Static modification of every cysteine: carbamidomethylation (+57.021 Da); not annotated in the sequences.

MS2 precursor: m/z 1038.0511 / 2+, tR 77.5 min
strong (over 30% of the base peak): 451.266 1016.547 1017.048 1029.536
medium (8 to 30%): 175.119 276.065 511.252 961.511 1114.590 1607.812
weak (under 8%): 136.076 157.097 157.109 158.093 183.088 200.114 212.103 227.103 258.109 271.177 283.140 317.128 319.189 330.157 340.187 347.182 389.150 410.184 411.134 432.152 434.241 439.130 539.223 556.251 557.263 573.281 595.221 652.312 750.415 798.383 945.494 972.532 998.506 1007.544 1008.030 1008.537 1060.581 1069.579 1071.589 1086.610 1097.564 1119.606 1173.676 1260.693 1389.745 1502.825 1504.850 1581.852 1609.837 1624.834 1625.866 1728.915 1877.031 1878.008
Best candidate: (carb)-RFPELESLVPNALDYIR [99%]
Chemical formula: C94H147N25O28 | Error: +1.4 ppm | Intensity explained: 61% | Bonds covered: 11 of 16 | From protein: U4/U6 small nuclear ribonucleoprotein Prp31 (PRPF31, Q8WWY3) | Position in protein: 121-137 | Protein's organism: Homo sapiens | Measured neutral mass: 2074.088 Da | Order taken from the database: P3-E4, P10-N11, A12-D14, Y15-I16
Fragment assignments: 175.12 (y1), 451.27 (y3), 750.42 (y6), 961.51 (y8), 1060.58 (y9), 1173.68 (y10), 1260.69 (y11), 1389.75 (y12), 1502.83 (y13), 1728.92 (y15), 200.11 (b1), 347.18 (b2), 573.28 (b4), 1114.59 (b9), 1624.83 (b14), 157.11 (y1-H2O), 158.09 (y1-NH3), 271.18 (y2-NH3), 434.24 (y3-NH3), 330.16 (b2-NH3), 556.25 (b4-NH3), 798.38 (b6-NH3), 1097.56 (b9-NH3), 1607.81 (b14-NH3), 319.19 (a2), 1029.54 (precursor-NH3^2), 212.10 (PN internal), 227.10 (PE internal), 283.14 (PNA internal), 340.19 (PEL internal), 511.25 (PNALD internal), 136.08 (immonium Y)

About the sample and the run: The sample analysed here came from Homo sapiens. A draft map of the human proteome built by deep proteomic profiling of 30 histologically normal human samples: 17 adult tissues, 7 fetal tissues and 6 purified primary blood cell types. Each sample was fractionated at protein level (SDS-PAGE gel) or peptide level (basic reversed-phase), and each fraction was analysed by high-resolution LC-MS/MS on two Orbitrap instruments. Sample conditions: clinical group: histologically normal; time: adult; material: monocytes; extract: basic reversed-phase peptide fractionation; method: basic reversed-phase fractionation, LTQ Orbitrap Elite; fraction: 03. Enzyme used for proteolysis: trypsin. Note that fragmentation was by HCD.